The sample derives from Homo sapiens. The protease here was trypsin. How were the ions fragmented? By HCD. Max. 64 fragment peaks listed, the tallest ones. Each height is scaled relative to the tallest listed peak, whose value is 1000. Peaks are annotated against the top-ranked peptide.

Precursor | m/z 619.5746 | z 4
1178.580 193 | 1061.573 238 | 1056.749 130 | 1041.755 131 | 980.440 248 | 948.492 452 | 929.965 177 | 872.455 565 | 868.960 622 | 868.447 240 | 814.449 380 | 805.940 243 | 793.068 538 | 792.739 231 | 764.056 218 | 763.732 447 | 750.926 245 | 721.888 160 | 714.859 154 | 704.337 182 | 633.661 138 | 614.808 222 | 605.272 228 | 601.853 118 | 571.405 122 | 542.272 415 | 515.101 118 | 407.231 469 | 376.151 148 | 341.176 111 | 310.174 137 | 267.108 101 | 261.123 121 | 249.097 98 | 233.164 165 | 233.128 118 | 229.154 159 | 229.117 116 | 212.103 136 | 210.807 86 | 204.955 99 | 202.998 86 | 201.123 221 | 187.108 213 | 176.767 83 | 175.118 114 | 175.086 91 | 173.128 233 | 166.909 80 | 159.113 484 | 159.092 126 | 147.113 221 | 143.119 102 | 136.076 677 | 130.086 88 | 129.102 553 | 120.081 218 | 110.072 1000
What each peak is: 110.072 immonium H, 120.081 immonium F, 129.102 y1-H2O+, 130.086 y1-NH3+, 136.076 immonium Y, 147.113 y1+, 159.113 a2+, 187.108 b2+, 310.174 y2+, 407.231 y3+, 868.447 y15++, 948.492 y8+, 1061.573 y9+
ID: VSSSIQHPETPLHISGFHLPYK with an M+1 precursor
Estimated probability: 0.60
Other contenders: VSSSIQ(+0.98)HPETPLHISGFHLPYK (0.30)
Protein: RNA-binding protein NOB1 (NOB1, Q9ULX3) | Protein positions: 112-133 | Species: Homo sapiens